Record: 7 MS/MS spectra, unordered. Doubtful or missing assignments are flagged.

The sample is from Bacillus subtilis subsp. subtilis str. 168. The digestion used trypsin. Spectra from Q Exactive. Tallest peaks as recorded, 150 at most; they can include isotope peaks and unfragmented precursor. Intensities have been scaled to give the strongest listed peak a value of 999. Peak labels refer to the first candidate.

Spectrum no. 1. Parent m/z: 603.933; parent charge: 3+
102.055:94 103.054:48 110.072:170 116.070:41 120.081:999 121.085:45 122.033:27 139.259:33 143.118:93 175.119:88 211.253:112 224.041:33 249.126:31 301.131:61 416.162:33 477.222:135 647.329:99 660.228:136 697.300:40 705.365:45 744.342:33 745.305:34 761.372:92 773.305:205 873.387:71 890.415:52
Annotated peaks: 175.119 = y1 +R | 477.222 = y3 +QC[+71.0371] | 647.329 = y5 +GI | 761.372 = y6 +N | 890.415 = y7 +E | 301.131 = b2 +HY | 416.162 = b3 +D | 660.228 = b5 +ED | 773.305 = b6 +I | 744.342 = y6-NH3 | 873.387 = y7-NH3 | 102.055 = E immonium | 110.072 = H immonium | 120.081 = F immonium | 121.085 = F immonium M+1
Rank 1: HYDEDIFENGIQC[+71.0371]R (90%)

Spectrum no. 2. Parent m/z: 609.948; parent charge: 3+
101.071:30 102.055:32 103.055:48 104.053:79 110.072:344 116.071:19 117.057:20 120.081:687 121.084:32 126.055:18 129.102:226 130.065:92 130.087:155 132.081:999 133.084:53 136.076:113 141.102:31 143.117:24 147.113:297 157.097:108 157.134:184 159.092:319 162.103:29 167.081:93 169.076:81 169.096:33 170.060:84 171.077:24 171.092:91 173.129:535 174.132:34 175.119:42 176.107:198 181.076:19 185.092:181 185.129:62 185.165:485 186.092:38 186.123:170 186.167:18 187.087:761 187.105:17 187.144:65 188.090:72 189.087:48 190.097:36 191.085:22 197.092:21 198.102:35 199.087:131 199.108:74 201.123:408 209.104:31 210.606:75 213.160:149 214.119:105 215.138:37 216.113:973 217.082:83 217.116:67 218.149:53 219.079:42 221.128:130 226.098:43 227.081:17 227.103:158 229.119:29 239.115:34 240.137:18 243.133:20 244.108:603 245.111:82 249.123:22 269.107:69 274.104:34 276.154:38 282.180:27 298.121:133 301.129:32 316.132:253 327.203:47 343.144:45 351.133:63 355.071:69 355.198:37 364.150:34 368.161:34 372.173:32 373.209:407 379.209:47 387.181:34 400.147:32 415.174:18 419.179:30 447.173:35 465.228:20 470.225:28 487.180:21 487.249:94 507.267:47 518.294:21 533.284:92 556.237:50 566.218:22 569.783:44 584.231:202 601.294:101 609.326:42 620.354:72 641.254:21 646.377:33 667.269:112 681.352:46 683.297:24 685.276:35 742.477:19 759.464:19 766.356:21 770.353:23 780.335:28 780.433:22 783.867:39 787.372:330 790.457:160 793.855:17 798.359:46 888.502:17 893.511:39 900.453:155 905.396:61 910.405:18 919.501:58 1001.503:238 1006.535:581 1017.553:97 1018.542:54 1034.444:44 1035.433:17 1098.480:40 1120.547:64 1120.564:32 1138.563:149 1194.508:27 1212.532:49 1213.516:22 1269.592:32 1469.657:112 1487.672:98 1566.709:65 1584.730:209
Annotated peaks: 147.113 = y1 +K | 276.154 = y2 +E | 373.209 = y3 +P | 187.105 = y3++ | 487.249 = y4 +N | 601.294 = y5 +N | 787.372 = y6 +W | 900.453 = y7 +I | 1001.503 = y8 +T | 1138.563 = y9 +H | 569.783 = y9++ | 1269.592 = y10 +M | 1487.672 = y12 +SM | 1584.730 = y13 +P | 244.108 = b2 +GW | 129.102 = y1-H2O | 130.087 = y1-NH3 | 130.065 = y2-NH3++ | 355.198 = y3-H2O | 470.225 = y4-NH3 | 770.353 = y6-NH3 | 1120.547 = y9-H2O | 1469.657 = y12-H2O | 1566.709 = y13-H2O | 783.867 = y13-H2O++ | 226.098 = b2-H2O | 216.113 = a2 | 298.121 = internal PSM-H2O | 316.132 = internal PSM | 400.147 = internal MMH | 415.174 = internal WNN | 447.173 = internal PSMM | 487.180 = internal SMMH | 584.231 = internal PSMMH | 685.276 = internal PSMMHT | 102.055 = E immonium | 104.053 = M immonium | 110.072 = H immonium | 159.092 = W immonium | 217.116 = a2 M+1 | 245.111 = b2 M+1
Rank 1: GWPSMMHTIWNNPEK (98%)

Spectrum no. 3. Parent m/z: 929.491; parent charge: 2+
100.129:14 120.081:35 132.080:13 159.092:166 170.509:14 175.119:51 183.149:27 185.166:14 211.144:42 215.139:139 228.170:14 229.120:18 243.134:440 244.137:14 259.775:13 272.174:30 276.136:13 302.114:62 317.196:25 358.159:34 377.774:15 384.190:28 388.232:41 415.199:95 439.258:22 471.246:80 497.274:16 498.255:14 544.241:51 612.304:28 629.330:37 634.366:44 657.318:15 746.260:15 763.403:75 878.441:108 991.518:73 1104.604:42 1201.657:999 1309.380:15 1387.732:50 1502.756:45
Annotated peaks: 175.119 = y1 +R | 317.196 = y3 +AA | 388.232 = y4 +A | 634.366 = y6 +FV | 763.403 = y7 +E | 878.441 = y8 +D | 991.518 = y9 +L | 1104.604 = y10 +L | 1201.657 = y11 +P | 1387.732 = y12 +W | 1502.756 = y13 +D | 243.134 = b2 +LE | 471.246 = b4 +ID | 657.318 = b5 +W | 215.139 = a2 | 629.330 = a5 | 183.149 = internal PL-CO | 211.144 = internal PL | 229.120 = internal ID | 302.114 = internal DW | 358.159 = internal EID | 415.199 = internal IDW | 439.258 = internal PLLD | 544.241 = internal EIDW | 120.081 = F immonium | 159.092 = W immonium | 244.137 = b2 M+1
Rank 1: LEIDWPLLDEFVAAAR (99%)

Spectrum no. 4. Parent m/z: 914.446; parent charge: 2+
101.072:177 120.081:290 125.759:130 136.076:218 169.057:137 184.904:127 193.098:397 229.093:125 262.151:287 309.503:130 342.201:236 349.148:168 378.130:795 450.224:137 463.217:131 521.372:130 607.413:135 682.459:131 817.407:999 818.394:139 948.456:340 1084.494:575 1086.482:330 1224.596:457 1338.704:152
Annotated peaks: 450.224 = y4 | 817.407 = y8 | 948.456 = y9 +M | 1224.596 = y11 +YL | 378.130 = b3 +FDD | 342.201 = internal DLL | 101.072 = Q immonium | 120.081 = F immonium | 136.076 = Y immonium
Rank 1: FDDLLYLMPAAQTSDK (90%)

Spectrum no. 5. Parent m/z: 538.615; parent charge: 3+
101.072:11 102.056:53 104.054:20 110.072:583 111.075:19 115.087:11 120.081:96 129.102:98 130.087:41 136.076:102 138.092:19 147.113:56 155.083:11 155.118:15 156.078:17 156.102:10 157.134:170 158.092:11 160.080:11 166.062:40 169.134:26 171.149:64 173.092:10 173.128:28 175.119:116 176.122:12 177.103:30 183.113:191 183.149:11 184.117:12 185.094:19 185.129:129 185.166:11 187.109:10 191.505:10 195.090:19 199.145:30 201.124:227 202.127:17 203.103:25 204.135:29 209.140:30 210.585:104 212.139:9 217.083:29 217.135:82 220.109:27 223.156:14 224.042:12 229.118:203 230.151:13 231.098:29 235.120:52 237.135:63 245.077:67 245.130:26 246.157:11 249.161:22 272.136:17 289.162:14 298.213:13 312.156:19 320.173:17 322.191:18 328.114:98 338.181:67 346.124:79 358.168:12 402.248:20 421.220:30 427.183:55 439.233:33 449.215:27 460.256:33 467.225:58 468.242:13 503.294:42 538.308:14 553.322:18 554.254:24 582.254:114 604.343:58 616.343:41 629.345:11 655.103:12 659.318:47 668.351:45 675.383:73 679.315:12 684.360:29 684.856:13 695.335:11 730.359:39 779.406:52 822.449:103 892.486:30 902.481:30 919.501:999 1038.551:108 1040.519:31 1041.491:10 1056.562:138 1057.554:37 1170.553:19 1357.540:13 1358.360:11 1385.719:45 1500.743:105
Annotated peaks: 175.119 = y1 +R | 289.162 = y2 +N | 402.248 = y3 +L | 503.294 = y4 +T | 604.343 = y5 +T | 675.383 = y6 +A | 822.449 = y7 +F | 919.501 = y8 +P | 460.256 = y8++ | 1056.562 = y9 +H | 1385.719 = y12 +ETV | 1500.743 = y13 +D | 229.118 = b2 +LD | 695.335 = b6 | 158.092 = y1-NH3 | 272.136 = y2-NH3 | 902.481 = y8-NH3 | 1038.551 = y9-H2O | 684.360 = y12-H2O++ | 201.124 = a2 | 155.083 = internal AT-H2O | 173.092 = internal AT | 185.094 = internal TT-H2O | 203.103 = internal TT | 209.140 = internal VH-CO | 217.083 = internal DE-CO | 217.135 = internal PF-CO | 231.098 = internal ET | 235.120 = internal HP | 237.135 = internal VH | 245.077 = internal DE | 245.130 = internal PF | 320.173 = internal TVH-H2O | 328.114 = internal DET-H2O | 338.181 = internal TVH | 346.124 = internal DET | 467.225 = internal ETVH | 102.056 = E immonium | 110.072 = H immonium | 120.081 = F immonium | 111.075 = H immonium M+1 | 176.122 = y1 M+1 | 202.127 = a2 M+1 | 684.856 = y12-H2O++ M+1
Rank 1: LDETVHPFATTLNR (99%)

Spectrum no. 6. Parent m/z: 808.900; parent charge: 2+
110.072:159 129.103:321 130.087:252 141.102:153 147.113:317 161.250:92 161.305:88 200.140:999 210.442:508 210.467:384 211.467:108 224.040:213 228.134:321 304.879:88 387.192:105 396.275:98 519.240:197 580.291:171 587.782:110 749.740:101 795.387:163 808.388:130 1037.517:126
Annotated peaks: 147.113 = y1 +K | 519.240 = y4 +DQE | 795.387 = y6 +LY | 1037.517 = y8 +LE | 228.134 = b2 +NI | 129.103 = y1-H2O | 130.087 = y1-NH3 | 387.192 = y3-NH3 | 200.140 = a2 | 110.072 = H immonium
Rank 1: NINTHLELYDQEK (99%)

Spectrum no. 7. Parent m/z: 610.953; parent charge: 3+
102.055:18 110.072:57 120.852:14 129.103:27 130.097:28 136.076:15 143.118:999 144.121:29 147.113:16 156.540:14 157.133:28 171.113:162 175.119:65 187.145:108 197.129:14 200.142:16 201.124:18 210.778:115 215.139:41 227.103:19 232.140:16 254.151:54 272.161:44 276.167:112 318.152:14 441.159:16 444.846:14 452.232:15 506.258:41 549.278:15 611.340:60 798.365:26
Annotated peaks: 215.139 = b2 +TI | 506.258 = b4 +YQ | 197.129 = b2-H2O | 187.145 = a2 | 136.076 = Y immonium
Rank 1: TIYQYTADIKMFYC[+71.0371] (60%); none of these (40%)